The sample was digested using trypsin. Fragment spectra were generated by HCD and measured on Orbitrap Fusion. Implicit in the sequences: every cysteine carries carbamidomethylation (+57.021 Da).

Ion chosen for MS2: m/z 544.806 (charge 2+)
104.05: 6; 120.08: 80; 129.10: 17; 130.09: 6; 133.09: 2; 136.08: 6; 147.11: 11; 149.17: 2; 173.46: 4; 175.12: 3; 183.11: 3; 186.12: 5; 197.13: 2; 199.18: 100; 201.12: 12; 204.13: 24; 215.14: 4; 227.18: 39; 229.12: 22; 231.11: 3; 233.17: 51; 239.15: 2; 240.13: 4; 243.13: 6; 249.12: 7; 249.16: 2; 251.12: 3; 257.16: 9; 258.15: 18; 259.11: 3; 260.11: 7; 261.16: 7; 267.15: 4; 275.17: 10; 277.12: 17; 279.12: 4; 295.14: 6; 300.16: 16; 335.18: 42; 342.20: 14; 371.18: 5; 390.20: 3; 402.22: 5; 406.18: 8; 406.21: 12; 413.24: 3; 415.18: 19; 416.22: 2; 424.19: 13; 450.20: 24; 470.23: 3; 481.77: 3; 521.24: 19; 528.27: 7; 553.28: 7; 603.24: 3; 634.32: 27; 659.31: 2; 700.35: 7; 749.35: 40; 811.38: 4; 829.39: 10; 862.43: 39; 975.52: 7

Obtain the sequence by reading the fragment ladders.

The precursor, m/z 544.806 with charge state 2+, has neutral mass 1087.597 Da.

y ladder from the C-terminus, baseline water + proton = 19.018:
y1 147.11: +128.09 = K
y2 204.13: +57.02 = G
y3 335.18: +131.05 = M
y4 450.20: +115.02 = D
y5 521.24: +71.04 = A
y6 634.32: +113.08 = L/I
y7 749.35: +115.03 = D
y8 862.43: +113.08 = L/I
y9 975.52: +113.09 = L/I
From the end of the y ladder to the whole peptide (MH+): 113.08 = L/I

The peptide that matches is LLIDLADMGK, with a calculated mass of 1087.595 Da. The ladders do not distinguish L from I.

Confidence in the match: confident, 99%
Assignments:
104.05	imm. M
129.10	y1-H2O
130.09	y1-NH3
147.11	y1
186.12	y2-H2O
199.18	a2
201.12	internal ID-CO
204.13	y2
227.18	b2
229.12	internal ID
300.16	internal DLA
335.18	y3
342.20	internal LID
413.24	internal IDLA
415.18	internal DLAD
450.20	y4
521.24	y5
634.32	y6
749.35	y7
862.43	y8
975.52	y9
Probable co-eluting peptide: FIEFFMQK [z=2] - b2 261.16, y2 275.17, b3 390.20, y3 406.21, y4 553.28, y5 700.35, y6 829.39